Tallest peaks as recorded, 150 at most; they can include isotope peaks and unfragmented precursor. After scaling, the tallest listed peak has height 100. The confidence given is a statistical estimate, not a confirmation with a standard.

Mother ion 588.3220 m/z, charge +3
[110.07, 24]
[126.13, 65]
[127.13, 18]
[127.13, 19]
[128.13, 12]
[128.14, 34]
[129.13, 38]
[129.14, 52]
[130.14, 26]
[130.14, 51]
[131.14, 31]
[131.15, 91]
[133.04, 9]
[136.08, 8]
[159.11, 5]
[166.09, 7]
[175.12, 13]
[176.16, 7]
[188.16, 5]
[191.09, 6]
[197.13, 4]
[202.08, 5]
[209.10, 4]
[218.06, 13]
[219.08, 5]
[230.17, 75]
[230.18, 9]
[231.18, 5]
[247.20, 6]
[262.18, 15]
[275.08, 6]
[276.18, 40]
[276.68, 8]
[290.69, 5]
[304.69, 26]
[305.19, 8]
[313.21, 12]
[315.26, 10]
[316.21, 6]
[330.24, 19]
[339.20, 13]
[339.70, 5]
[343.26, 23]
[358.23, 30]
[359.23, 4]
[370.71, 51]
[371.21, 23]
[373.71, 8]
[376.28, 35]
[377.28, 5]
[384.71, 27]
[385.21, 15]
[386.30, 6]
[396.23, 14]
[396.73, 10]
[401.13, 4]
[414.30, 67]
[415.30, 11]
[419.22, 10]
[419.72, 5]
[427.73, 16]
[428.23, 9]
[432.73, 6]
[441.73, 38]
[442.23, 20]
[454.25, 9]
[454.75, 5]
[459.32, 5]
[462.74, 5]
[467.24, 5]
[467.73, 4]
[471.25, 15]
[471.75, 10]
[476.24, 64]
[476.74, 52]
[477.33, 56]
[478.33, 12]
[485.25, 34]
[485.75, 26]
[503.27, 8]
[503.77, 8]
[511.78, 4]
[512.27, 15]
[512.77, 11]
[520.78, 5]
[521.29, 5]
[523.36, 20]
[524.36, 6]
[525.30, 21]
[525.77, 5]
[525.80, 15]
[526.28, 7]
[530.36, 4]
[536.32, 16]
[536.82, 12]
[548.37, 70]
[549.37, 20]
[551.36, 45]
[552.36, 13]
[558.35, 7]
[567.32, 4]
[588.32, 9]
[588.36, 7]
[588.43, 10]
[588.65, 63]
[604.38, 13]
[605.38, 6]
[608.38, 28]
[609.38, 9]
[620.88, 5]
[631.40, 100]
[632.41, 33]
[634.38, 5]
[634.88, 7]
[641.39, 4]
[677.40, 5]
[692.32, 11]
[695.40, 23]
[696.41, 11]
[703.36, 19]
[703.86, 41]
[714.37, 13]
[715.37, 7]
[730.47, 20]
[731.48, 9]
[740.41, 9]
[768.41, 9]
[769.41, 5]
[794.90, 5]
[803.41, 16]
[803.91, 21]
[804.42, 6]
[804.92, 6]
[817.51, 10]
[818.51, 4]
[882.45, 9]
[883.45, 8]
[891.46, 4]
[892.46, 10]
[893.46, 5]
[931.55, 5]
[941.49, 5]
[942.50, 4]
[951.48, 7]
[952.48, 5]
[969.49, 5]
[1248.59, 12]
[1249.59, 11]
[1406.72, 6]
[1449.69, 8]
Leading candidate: [+229.1629]-IAHGC[+57.0215]NSVM[+15.9949]ATK[+229.1629], probability 99%
Calculated monoisotopic mass: 1761.9272 Da
Explained intensity: 68%
Protein's organism: Desulfitobacterium hafniense
Measured neutral mass: 1761.944 Da
Fragment assignments: immonium H at 110.07; tag reporter at 126.13; tag reporter at 127.13; tag reporter at 127.13; tag reporter at 128.13; tag reporter at 128.14; tag reporter at 129.13; tag reporter at 129.14; tag reporter at 130.14; tag reporter at 130.14; tag reporter at 131.14; tag reporter at 131.15; immonium C(cam) at 133.04; int(M[+15.9949]A-CO) at 191.09; int(NS) at 202.08; int(AH) at 209.10; int(GC[+57.0215]) at 218.06; int(M[+15.9949]A) at 219.08; whole tag at 230.17; whole tag 13C at 231.18; int(C[+57.0215]N) at 275.08; b3++ at 276.18; b3++ 13C at 276.68; b4++ at 304.69; b4++ 13C at 305.19; a1 at 315.26; y4-H2O++ at 339.20; y4-H2O++ 13C at 339.70; b1 at 343.26; y1 at 376.28; y1 13C at 377.28; b5++ at 384.71; b5++ 13C at 385.21; a2 at 386.30; b2 at 414.30; b2 13C at 415.30; b6-H2O++ at 432.73; b6++ at 441.73; b6++ 13C at 442.23; y2-H2O at 459.32; b7-H2O++ at 476.24; b7-H2O++ 13C at 476.74; y2 at 477.33; y2 13C at 478.33; b7++ at 485.25; b7++ 13C at 485.75; a3 at 523.36; a3 13C at 524.36; b8-H2O++ at 525.77; b8-H2O++ 13C at 526.28; y3-H2O at 530.36; y3 at 548.37; y3 13C at 549.37; b3 at 551.36; b3 13C at 552.36; p+++ at 588.32; b4 at 608.38; b4 13C at 609.38; y4-CH4SO at 631.40; y4-CH4SO 13C at 632.41; y4-H2O at 677.40; y4 at 695.40; y4 13C at 696.41; y5-CH4SO at 730.47; y5-CH4SO 13C at 731.48; a5 at 740.41; b5 at 768.41; b5 13C at 769.41; y6-CH4SO at 817.51; y6-CH4SO 13C at 818.51; b6 at 882.45; b6 13C at 883.45; y7-CH4SO at 931.55; a7 at 941.49; a7 13C at 942.50; b7-H2O at 951.48; b7-H2O 13C at 952.48; b7 at 969.49

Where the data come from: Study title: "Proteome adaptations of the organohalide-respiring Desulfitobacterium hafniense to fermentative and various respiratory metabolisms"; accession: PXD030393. The sample comes from Desulfitobacterium hafniense DCB-2. Peptides were produced with trypsin as the protease. Instrument: Orbitrap Fusion Lumos (fragmentation by HCD).